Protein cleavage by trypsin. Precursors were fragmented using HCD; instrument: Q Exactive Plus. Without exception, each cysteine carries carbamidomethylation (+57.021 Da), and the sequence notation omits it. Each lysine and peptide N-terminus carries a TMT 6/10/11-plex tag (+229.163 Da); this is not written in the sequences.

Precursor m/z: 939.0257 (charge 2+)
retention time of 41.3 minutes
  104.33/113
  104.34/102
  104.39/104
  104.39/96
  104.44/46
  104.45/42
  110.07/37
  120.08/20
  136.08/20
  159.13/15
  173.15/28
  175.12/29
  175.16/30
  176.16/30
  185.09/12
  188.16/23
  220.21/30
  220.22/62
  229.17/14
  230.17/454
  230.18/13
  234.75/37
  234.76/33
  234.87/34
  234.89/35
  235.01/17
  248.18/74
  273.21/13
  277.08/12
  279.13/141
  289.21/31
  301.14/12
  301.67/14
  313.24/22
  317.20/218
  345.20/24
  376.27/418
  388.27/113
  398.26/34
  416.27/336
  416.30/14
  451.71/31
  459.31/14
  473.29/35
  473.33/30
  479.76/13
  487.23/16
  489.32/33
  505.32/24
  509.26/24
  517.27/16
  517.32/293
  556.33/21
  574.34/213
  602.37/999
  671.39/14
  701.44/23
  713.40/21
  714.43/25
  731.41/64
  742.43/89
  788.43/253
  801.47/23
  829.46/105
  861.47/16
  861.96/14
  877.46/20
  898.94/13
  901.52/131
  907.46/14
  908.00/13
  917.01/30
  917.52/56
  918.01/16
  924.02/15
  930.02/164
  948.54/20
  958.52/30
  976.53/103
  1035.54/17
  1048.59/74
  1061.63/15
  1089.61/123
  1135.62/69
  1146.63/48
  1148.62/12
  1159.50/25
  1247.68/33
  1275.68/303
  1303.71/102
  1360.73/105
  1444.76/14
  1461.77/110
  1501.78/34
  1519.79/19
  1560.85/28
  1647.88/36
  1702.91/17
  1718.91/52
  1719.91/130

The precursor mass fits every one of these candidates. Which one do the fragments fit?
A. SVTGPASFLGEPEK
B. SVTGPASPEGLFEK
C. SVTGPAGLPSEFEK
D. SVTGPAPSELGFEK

SVTGPASFLGEPEK, candidate A. In terms of matched b and y ions, the counts are 24 for A, 16 for B, 14 for C and 14 for D.

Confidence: near certain
Identified fragments: y3 602.37, intact tag 230.17, y1 376.27, b2 416.27, b11 1275.68, b3 517.32, y5 788.43, b1 317.20, b4 574.34, parent-H2O^2 930.02, y6 901.52, b9 1089.61, a2 388.27, y12 1461.77, y11 1360.73, b7 829.46, b8 976.53, y10 1303.71, b6 742.43, y7 1048.59, y8 1135.62, y4 731.41, b10 1146.63, b2-H2O 398.26, b13 1501.78, a11 1247.68, a3 489.32, a1 289.21, b8-H2O 958.52, y13 1560.85, a6 714.43, y2 505.32, a7 801.47, y4-H2O 713.40, b4-H2O 556.33, a8 948.54, immonium F 120.08, b5 671.39, y12-NH3 1444.76